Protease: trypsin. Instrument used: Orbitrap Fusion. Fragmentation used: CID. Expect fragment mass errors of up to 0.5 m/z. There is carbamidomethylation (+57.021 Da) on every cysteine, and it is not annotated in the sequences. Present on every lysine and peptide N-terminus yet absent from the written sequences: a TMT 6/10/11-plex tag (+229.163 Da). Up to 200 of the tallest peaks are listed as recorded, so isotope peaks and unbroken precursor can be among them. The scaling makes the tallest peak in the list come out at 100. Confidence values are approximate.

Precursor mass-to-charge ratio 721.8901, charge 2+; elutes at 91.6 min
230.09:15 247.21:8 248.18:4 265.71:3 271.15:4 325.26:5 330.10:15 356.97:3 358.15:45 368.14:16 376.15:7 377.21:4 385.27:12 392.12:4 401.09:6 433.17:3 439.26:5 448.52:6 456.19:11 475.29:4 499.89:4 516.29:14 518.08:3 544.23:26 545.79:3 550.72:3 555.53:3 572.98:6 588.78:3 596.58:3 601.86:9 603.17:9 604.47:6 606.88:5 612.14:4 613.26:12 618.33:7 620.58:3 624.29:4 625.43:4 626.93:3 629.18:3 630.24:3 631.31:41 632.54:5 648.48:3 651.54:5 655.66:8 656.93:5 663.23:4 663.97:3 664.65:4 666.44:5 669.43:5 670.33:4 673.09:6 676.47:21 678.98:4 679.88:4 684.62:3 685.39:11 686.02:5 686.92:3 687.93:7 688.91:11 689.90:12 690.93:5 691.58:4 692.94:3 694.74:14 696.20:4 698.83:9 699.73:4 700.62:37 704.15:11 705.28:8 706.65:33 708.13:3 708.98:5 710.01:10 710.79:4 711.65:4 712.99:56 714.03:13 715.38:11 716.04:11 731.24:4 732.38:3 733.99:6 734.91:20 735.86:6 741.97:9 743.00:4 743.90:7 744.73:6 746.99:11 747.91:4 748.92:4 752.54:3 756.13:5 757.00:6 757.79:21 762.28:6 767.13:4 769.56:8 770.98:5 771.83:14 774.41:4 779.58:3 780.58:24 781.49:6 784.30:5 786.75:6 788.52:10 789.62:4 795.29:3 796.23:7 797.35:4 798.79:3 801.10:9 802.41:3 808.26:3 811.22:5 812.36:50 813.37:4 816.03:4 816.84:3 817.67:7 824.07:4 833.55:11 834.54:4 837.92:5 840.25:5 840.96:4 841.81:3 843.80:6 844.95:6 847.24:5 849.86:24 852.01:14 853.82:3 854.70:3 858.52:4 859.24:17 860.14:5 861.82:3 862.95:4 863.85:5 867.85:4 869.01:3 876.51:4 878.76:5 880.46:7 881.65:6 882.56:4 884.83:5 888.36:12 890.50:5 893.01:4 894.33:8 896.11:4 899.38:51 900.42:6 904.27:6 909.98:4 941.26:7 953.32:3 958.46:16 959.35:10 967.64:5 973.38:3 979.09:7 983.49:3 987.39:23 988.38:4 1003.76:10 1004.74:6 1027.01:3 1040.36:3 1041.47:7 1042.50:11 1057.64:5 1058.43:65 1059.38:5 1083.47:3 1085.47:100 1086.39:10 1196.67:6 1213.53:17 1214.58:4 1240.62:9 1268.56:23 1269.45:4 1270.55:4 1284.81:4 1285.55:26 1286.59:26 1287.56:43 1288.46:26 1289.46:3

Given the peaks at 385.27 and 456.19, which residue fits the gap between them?
The peaks are 70.92 apart, matching alanine (A) with residue mass 71.04.

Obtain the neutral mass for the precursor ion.
Applying (m/z − 1.00728) × 2 yields 1441.766 Da.

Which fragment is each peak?
  385.27 y3+ +PLR
  456.19 y4+ +A
  715.38 y6+ +CV
  812.36 y7+ +P
  899.38 y8+ +S
  1085.47 y9+ +W
  358.15 b1+ +Q
  544.23 b2+ +W
  631.31 b3+ +S
  888.36 b5+ +PC
  987.39 b6+ +V
  1058.43 b7+ +A
  1268.56 b9+ +PL
  368.14 y3-NH3+
  613.26 b3-H2O+
  1041.47 b7-NH3+
  330.10 a1+
  516.29 a2+
  1240.62 a9+
  712.99 precursor-H2O++
  813.37 y7+ isotope
  900.42 y8+ isotope
  988.38 b6+ isotope
  1059.38 b7+ isotope
  1086.39 y9+ isotope
  1269.45 b9+ isotope

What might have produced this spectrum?
QWSPCVAPLR
Probability: 99%

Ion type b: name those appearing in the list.
b1, b2, b3, b5, b6, b7 and b9.